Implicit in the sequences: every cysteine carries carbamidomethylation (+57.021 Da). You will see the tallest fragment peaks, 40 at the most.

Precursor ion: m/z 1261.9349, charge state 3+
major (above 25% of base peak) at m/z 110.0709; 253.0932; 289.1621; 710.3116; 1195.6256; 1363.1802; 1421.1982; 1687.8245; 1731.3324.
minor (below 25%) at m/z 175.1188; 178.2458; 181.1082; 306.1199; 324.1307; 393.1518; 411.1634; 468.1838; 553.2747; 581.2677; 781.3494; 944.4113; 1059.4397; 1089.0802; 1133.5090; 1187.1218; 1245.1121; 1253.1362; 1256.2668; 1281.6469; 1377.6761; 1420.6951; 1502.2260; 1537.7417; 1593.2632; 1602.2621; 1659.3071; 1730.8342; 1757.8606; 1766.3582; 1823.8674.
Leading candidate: HDASGLEAYDYGDNTSTGLGLLRPFLSGSNALSDNR, 90%
Error: +1.5 ppm; Intensity explained: 89%; Cleavages seen: 16 of 35; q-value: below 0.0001; Neutral mass: 3782.783 Da
Labelled peaks: [(110.0709, "Imm-H"), (175.1188, "y1"), (253.0932, "b2"), (289.1621, "y2"), (306.1199, "b3-H2O"), (324.1307, "b3"), (393.1518, "b4-H2O"), (411.1634, "b4"), (468.1838, "b5"), (553.2747, "a6"), (581.2677, "b6"), (710.3116, "b7"), (781.3494, "b8"), (944.4113, "b9"), (1059.4397, "b10"), (1187.1218, "y23-NH3^2"), (1195.6256, "y23^2"), (1253.1362, "y24^2"), (1256.2668, "precursor-NH3^3"), (1281.6469, "y25^2"), (1363.1802, "y26^2"), (1377.6761, "y13"), (1420.6951, "y27^2"), (1421.1982, "y27^2 isotope"), (1502.2260, "y28^2"), (1537.7417, "y29^2"), (1593.2632, "y30-H2O^2"), (1602.2621, "y30^2"), (1730.8342, "y33^2"), (1731.3324, "y33^2 isotope"), (1766.3582, "y34^2"), (1823.8674, "y35^2")]

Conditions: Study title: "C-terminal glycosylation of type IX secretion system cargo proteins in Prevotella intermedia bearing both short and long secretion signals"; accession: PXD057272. The analysed material came from Prevotella intermedia ATCC 25611 = DSM 20706. Experimental condition: strain: ATCC 25611; medium: brain-heart infusion and tryptic soy broth with hemin, vitamin K and cysteine; time: 24 h growth. For digestion, trypsin was used. Mass spectrometer used: Orbitrap Fusion Lumos.